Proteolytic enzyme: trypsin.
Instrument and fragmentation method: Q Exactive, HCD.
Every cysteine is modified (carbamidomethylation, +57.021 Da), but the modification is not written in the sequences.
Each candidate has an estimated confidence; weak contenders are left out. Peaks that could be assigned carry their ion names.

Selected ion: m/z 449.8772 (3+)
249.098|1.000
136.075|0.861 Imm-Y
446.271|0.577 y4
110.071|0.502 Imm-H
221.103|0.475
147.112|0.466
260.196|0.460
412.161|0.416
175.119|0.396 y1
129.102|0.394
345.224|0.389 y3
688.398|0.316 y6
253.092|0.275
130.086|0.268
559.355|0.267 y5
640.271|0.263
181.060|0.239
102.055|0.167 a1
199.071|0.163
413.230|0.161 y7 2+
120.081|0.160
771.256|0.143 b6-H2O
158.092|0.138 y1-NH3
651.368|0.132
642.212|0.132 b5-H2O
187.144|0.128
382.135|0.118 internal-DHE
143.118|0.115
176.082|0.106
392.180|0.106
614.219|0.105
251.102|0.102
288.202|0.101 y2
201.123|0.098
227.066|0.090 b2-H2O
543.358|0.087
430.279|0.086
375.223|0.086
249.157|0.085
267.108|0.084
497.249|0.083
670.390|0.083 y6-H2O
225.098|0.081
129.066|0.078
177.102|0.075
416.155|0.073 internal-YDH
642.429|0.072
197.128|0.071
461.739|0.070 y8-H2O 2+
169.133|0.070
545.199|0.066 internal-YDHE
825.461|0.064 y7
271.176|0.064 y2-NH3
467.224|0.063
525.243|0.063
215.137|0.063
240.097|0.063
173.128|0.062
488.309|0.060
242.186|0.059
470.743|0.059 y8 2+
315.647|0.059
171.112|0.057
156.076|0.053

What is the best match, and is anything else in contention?
EDYDHEITGLR [very high]

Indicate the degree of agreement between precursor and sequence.
Error -0.4 ppm vs. calculated m/z 449.8774.

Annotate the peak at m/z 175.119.
The signal at m/z 175.119 corresponds to y1, namely the last residue (R), charge 1+.

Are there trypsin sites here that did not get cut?
None were missed.

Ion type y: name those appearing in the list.
y1, y2, y3, y4, y5, y6, y7 and y8.